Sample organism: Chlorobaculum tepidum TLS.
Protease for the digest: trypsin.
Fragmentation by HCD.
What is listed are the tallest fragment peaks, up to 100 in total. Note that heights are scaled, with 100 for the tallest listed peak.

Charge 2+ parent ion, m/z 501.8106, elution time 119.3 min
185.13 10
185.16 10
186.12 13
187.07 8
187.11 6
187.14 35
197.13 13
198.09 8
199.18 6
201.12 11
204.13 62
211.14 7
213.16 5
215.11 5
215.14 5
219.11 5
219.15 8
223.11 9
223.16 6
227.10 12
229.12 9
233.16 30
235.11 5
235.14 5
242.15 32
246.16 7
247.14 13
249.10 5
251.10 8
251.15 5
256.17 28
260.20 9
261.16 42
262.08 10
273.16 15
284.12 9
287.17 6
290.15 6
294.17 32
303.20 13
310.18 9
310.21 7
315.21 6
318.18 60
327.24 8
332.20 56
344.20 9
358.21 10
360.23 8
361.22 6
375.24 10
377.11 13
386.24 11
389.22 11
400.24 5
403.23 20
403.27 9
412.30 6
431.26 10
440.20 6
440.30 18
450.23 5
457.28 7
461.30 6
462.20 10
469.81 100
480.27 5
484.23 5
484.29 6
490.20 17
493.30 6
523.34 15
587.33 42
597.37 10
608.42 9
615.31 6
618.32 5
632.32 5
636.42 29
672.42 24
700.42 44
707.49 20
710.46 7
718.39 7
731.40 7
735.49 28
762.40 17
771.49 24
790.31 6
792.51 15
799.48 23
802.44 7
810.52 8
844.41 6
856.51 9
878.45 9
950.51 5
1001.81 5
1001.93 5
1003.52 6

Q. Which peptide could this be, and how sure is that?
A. RGLLM[Oxidation]LVGK
Match confidence: firm

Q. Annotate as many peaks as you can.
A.
186.12,y2-H2O
187.11,y2-NH3
204.13,y2
294.17,b5^2
303.20,y3
412.30,a4
440.30,b4
469.81,p-CH4SO^2
493.30,p-NH3^2
523.34,b5-CH4SO
587.33,b5
636.42,b6-CH4SO
672.42,a6
700.42,b6
735.49,b7-CH4SO
771.49,a7
792.51,b8-CH4SO
799.48,b7
856.51,b8
Likely also present: VGVHIADVSHYVPENSALDKEAR, 5+, precursor 502.06. Ions: y2 246.16, b3 256.17, y5 618.32, y6 731.40, y7 802.44, y9 1003.52